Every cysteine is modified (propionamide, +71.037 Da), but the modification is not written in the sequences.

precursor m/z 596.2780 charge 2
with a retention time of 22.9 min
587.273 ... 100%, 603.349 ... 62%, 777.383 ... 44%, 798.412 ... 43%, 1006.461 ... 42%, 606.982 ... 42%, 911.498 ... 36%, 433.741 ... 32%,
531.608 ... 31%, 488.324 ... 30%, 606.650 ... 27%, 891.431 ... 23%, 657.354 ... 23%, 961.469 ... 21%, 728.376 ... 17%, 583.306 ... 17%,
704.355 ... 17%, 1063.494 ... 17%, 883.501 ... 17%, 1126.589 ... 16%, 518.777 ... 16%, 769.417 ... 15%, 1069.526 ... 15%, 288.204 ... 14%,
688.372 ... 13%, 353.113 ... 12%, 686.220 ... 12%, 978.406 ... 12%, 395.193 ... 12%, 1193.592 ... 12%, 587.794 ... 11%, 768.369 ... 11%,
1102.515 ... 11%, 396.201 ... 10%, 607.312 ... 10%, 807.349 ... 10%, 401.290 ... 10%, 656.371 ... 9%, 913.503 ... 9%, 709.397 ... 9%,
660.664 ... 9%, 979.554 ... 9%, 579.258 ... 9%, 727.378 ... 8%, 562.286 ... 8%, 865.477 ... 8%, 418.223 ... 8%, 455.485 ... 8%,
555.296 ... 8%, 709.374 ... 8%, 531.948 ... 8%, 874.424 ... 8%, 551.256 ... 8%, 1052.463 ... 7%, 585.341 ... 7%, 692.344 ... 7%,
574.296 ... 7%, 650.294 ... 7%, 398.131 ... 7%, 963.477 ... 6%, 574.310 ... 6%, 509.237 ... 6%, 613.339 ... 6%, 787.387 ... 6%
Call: QGDNCDSIIR
Est. probability: 0.99
Formula: C46H78N16O19S
Precursor error: +5.4 ppm
Matched intensity: 35%
Backbone bonds with an ion: 8 of 9
From protein: Leucine--tRNA ligase, cytoplasmic (LARS1, Q9P2J5)
Position in protein: 1089-1098
Protein's organism: Homo sapiens
Observed mass: 1190.541 Da
Order not shown by the fragments: I9-R10
Peak identities:
| m/z | ion |
|---|---|
| 587.273 | precursor-H2O²⁺ |
| 603.349 | y5 |
| 777.383 | y6 |
| 1006.461 | y8 |
| 488.324 | y4 |
| 891.431 | y7 |
| 1063.494 | y9 |
| 288.204 | y2 |
| 686.220 | b6-H2O |
| 401.290 | y3 |
| 874.424 | y7-NH3 |
| 585.341 | y5-H2O |
| 398.131 | b4-NH3 |

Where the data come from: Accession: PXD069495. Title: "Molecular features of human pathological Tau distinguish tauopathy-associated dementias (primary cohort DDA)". The sample under study is from Homo sapiens. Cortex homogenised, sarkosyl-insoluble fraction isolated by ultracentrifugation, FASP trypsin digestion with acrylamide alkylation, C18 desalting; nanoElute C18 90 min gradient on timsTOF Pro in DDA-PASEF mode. Conditions of this sample: material: cerebral cortex; clinical group: Alzheimer disease; extract: sarkosyl-insoluble fraction. The peptides result from digestion with trypsin. Instrument used: timsTOF Pro.